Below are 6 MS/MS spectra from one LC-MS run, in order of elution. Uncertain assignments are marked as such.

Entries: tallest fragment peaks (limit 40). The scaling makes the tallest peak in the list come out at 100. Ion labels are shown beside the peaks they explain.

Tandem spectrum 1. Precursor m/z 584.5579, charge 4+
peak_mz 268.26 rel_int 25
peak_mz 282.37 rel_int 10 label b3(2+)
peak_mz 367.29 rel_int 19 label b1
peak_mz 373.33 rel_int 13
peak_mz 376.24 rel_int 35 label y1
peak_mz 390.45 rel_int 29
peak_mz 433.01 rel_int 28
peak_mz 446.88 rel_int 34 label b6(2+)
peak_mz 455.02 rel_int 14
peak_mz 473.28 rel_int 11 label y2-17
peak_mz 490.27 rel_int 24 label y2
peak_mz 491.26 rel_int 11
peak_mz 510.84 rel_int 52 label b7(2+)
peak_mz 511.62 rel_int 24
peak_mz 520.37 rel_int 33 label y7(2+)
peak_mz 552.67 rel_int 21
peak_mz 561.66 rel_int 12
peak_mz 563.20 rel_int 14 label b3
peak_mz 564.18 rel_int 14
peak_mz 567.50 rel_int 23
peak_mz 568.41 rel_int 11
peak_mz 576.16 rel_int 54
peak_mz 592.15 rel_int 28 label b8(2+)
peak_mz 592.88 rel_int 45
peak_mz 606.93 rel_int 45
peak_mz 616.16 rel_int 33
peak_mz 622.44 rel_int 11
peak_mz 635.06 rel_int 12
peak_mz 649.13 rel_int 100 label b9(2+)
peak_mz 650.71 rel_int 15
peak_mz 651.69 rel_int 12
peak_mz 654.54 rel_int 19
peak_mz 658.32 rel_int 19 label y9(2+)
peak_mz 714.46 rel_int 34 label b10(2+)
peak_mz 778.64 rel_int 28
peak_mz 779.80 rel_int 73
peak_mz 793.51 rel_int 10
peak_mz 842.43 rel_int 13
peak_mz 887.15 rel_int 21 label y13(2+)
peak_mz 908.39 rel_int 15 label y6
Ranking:
1. [+229.1629]-HPVSLEQYLMEGS[-18.0106]YNK[+229.1629], probability 80%
2. something unlisted, probability 20%

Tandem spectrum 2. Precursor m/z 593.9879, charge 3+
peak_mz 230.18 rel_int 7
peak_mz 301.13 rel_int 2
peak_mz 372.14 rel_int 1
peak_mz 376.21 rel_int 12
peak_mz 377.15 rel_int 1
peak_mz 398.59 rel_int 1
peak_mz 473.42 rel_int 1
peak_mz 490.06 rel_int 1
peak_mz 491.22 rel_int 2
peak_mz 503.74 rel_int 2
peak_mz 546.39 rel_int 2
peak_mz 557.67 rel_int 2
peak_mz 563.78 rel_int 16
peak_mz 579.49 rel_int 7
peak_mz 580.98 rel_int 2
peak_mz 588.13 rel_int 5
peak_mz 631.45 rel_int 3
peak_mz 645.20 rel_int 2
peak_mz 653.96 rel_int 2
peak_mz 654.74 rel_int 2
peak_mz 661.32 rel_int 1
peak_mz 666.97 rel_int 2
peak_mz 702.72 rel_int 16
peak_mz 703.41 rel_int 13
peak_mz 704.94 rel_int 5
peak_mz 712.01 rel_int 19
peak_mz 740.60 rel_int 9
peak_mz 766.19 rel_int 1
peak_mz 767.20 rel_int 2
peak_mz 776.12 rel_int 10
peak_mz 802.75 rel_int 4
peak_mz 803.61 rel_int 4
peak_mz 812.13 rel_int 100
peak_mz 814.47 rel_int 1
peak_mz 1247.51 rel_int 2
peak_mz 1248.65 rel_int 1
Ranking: no peptide assigned

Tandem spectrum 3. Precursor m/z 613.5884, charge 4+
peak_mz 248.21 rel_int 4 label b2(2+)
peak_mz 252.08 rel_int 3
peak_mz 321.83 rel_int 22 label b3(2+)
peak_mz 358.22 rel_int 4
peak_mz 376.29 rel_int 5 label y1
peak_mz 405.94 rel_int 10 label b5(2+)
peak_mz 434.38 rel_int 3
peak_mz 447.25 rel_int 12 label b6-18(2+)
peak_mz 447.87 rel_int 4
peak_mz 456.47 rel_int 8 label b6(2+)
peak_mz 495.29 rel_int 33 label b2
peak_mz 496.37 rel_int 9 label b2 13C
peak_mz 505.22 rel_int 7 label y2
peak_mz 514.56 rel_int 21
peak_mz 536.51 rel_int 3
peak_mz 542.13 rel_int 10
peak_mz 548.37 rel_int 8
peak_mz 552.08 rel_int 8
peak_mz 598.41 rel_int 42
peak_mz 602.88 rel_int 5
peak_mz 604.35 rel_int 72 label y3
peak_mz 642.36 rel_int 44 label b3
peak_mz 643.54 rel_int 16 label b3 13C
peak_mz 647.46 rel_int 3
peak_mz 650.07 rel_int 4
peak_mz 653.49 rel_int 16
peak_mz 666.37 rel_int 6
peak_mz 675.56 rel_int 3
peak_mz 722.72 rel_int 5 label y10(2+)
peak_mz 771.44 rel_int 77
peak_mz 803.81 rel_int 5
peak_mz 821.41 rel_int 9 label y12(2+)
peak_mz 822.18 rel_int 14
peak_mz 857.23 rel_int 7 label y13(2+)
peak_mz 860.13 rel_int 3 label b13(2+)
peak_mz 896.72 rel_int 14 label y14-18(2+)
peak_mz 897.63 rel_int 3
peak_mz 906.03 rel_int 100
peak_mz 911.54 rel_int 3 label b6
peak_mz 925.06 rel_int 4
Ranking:
1. [+229.1629]-QHFPATPLLDYALEVEK[+229.1629], carrying a sodium ion in place of a proton (+21.982 Da) at an undetermined site, probability 90%
Protein: ATP-citrate synthase (ACLY, P53396)

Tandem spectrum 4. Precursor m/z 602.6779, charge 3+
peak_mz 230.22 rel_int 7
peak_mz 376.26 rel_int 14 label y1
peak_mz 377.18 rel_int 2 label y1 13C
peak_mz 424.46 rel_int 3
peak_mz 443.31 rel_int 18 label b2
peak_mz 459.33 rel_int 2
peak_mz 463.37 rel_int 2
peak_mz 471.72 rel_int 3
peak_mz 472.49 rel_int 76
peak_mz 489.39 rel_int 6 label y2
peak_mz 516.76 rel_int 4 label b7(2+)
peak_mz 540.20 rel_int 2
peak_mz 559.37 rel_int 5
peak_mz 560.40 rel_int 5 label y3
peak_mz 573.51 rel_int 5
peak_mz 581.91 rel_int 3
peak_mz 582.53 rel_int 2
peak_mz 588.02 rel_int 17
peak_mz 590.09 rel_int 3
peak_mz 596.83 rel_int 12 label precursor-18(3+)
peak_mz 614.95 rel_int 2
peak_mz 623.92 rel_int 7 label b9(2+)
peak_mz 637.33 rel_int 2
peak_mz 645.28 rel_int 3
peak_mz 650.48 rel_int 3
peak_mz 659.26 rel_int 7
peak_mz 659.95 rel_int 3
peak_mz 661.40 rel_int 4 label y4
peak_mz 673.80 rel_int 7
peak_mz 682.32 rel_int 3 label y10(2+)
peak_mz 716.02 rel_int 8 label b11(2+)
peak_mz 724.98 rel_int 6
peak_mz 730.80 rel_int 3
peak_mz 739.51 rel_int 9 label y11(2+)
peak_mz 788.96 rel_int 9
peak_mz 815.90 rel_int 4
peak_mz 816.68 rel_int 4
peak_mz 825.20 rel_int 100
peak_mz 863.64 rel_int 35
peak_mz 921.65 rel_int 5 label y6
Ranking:
1. [+229.1629]-VNFGTDFLTAIK[+229.1629] with a sodium ion in place of a proton (+21.982 Da); the site is not settled, probability 90%
Protein: Tubulin-specific chaperone E (TBCE, Q15813)

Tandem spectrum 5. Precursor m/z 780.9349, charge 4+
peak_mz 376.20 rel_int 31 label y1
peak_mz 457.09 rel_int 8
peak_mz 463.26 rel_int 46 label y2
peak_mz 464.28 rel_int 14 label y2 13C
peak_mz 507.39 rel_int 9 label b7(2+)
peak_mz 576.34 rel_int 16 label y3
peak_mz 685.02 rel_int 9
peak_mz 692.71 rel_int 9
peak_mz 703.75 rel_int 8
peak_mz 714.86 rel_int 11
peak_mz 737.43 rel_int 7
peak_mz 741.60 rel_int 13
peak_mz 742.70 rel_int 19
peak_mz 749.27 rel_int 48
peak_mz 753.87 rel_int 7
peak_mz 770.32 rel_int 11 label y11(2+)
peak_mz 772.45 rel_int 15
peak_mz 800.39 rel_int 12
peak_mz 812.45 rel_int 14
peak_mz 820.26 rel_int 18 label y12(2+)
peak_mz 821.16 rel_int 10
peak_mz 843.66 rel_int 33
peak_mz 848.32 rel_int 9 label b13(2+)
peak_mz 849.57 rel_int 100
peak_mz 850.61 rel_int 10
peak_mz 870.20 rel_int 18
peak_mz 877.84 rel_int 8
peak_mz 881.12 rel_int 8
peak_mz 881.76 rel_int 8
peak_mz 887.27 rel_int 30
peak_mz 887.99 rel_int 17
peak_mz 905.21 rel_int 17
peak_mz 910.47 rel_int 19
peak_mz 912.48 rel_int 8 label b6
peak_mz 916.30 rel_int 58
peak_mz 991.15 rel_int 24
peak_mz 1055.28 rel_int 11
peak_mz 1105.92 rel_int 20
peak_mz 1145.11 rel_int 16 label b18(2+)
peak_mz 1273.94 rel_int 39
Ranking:
1. [+229.1629]-QALQELTQNQVVLLDTLEQEISK[+229.1629], carrying a sodium ion in place of a proton (+21.982 Da) at an undetermined site, probability 40%
2. something unlisted, probability 60%

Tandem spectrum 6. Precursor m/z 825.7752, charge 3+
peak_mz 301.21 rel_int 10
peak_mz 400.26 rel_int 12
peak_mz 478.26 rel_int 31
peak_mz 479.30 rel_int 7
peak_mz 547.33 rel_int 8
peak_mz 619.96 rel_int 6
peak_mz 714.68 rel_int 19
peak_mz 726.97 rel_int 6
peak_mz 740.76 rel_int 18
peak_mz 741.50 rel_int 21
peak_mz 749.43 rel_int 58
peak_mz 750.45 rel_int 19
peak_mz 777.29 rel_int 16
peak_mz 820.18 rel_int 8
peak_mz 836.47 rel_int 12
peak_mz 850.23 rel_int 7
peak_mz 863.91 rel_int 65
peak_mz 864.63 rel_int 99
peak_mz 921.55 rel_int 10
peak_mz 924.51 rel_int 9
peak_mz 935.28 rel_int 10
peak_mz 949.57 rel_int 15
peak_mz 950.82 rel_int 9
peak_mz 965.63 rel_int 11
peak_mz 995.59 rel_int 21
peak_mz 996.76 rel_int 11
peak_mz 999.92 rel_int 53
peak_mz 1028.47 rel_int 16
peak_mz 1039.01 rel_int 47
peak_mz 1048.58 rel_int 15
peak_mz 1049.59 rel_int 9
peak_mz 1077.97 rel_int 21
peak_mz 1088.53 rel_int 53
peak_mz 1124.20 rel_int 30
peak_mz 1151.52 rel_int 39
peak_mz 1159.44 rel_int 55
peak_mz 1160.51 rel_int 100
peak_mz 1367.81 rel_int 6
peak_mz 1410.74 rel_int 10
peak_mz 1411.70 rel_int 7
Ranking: not identified

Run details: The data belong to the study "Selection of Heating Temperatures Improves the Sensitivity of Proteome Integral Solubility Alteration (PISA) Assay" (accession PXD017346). The specimen is from Homo sapiens. Experimental condition: material: cell line lysate. For digestion, trypsin was used. Tandem mass spectra were obtained on Orbitrap Fusion by means of CID fragmentation. Low-resolution MS/MS; allow 0.5 m/z on fragment masses.